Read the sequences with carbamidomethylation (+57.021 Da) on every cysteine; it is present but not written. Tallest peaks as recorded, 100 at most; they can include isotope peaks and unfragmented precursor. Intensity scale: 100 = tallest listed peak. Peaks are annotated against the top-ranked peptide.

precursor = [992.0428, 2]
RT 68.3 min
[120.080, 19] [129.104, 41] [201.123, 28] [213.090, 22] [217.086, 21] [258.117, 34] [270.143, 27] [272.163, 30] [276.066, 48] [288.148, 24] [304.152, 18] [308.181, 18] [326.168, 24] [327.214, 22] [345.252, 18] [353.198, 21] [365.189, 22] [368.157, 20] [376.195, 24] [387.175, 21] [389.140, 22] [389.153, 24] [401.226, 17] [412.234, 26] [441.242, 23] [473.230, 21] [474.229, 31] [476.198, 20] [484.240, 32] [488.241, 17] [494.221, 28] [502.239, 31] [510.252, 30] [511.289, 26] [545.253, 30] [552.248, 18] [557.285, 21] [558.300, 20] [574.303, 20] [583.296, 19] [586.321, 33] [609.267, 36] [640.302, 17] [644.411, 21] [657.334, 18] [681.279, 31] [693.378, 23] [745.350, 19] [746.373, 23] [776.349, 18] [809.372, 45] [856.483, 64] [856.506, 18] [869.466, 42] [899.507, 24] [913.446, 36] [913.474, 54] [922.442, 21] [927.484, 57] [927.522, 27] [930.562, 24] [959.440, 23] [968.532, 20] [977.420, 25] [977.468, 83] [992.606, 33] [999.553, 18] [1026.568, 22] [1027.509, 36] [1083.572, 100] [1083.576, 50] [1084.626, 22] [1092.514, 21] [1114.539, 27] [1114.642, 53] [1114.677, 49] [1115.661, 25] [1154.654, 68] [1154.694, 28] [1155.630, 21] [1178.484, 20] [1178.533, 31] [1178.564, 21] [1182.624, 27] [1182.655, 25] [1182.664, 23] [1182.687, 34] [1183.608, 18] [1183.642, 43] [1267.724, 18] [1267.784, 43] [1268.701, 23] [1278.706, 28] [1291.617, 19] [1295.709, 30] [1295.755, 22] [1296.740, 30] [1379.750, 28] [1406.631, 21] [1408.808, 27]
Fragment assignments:
- 345.252: y3 +VVK
- 930.562: y8
- 1114.642: y10 +PS
- 856.483: y15^2+
- 272.163: b3 +SAI
- 129.104: y1-H2O
- 401.226: b4-H2O
- 488.241: b5-H2O
- 120.080: immonium F
Proposed peptides: {"SAIFSVTYPSPDIFLVVK": "low"}
Measured neutral mass: 1982.071 Da

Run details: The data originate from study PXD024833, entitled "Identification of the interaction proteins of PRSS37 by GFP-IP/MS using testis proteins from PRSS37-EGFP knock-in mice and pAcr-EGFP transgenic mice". Sample organism: Mus musculus. Sample details: material: testis; genotype: PRSS37-EGFP knock-in heterozygous; extract: anti-GFP immunoprecipitation. For digestion, trypsin was used. The instrument was TripleTOF 5600.